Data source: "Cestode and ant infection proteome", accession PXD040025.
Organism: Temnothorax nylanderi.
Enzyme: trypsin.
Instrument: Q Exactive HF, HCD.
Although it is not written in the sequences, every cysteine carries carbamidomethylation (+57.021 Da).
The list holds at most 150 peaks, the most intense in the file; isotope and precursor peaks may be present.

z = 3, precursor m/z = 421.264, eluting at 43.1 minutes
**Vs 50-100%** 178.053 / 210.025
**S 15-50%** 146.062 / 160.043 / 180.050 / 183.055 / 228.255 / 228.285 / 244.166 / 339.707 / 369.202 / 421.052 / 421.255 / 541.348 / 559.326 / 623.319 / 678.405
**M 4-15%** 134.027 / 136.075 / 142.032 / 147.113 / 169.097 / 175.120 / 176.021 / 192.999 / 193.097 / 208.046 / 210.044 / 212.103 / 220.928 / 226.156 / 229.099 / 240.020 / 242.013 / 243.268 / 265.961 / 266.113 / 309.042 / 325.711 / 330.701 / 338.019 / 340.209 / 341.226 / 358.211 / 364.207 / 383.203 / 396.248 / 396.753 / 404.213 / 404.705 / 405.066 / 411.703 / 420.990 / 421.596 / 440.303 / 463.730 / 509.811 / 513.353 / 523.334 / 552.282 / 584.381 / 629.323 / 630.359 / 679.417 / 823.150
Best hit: ARLVTHLLNPK (secure, 99%)
Modified residues: none; Theoretical neutral mass: 1260.7666 Da; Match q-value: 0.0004; Precursor neutral mass: 1260.770 Da
Fragment assignments: y1 at 147.113; y2-H2O at 226.156; y2 at 244.166; b6-H2O²⁺ at 330.701; b6²⁺ at 339.707; b6²⁺+i at 340.209; b3 at 341.226; y3 at 358.211; b7²⁺ at 396.248; b7²⁺+i at 396.753; b4 at 440.303; b9²⁺ at 509.811; a5 at 513.353; b5-H2O at 523.334; b5 at 541.348; y5 at 584.381; b6 at 678.405